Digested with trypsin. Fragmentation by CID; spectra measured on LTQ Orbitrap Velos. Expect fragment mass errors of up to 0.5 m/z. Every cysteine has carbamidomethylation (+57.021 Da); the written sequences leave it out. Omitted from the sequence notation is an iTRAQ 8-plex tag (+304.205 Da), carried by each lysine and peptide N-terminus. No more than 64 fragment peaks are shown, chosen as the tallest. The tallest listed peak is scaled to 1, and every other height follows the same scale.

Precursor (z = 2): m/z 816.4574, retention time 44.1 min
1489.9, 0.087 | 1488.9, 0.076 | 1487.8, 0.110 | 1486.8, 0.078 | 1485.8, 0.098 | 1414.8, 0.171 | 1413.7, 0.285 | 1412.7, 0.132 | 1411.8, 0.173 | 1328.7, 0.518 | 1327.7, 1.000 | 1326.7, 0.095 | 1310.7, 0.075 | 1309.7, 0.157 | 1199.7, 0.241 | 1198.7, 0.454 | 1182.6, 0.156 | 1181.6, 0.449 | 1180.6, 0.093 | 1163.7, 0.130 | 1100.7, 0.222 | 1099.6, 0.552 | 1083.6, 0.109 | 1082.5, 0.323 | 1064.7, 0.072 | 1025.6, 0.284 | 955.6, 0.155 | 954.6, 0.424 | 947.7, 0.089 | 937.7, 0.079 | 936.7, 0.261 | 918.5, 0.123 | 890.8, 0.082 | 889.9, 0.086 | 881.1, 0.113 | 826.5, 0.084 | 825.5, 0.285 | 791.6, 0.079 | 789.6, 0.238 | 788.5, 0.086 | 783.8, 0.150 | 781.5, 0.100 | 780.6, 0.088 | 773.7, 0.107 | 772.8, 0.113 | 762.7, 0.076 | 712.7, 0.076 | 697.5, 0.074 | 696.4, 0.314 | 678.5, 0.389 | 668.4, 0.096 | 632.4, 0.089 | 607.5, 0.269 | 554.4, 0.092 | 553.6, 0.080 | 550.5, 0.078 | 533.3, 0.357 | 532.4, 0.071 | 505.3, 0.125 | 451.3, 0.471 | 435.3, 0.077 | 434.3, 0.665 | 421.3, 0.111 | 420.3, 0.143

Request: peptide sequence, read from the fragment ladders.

The 2+ precursor ion, m/z 816.4574, has neutral mass 1630.900 Da.

We read the y series from the C-terminus, starting from water plus a proton (19.018):
y1 451.3: +432.3 = K(+304.21)
y2 550.5: +99.2 = V
y3 607.5: +57.0 = G
y4 678.5: +71.0 = A
y6 936.7: +258.2 = a mass that would fit E + E
y7 1099.6: +162.9 = Y
y8 1198.7: +99.1 = V
Delta (MH+ - last y): 433.2 = E with the terminal +304.21

In the b series, reading runs from the N-terminus and begins at a proton (1.007):
b1 434.3: +433.3 = E with the terminal +304.21
b2 533.3: +99.0 = V
b3 696.4: +163.1 = Y
b4 825.5: +129.1 = E
b5 954.6: +129.1 = E
b6 1025.6: +71.0 = A
b7 1082.5: +56.9 = G
b8 1181.6: +99.1 = V
Interval from the last b ion to the full peptide (MH+ less H2O): 432.3 = K(+304.21)

It matches EVYEEAGVK, which is 1630.903 Da by calculation.

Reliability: 99%
Fragment annotation:
434.3 → b1
1099.6 → y7
451.3 → y1
1198.7 → y8
1181.6 → b8
954.6 → b5
678.5 → y4
533.3 → b2
1082.5 → b7
696.4 → b3
825.5 → b4
1025.6 → b6
607.5 → y3
936.7 → y6
1199.7 → y8 isotope
1100.7 → y7 isotope
1182.6 → b8 isotope
955.6 → b5 isotope
1163.7 → b8-18
505.3 → a2
918.5 → y6-18
1083.6 → b7 isotope
668.4 → a3
826.5 → b4 isotope
937.7 → y6 isotope
550.5 → y2
435.3 → b1 isotope
697.5 → b3 isotope
1064.7 → b7-18
532.4 → y2-18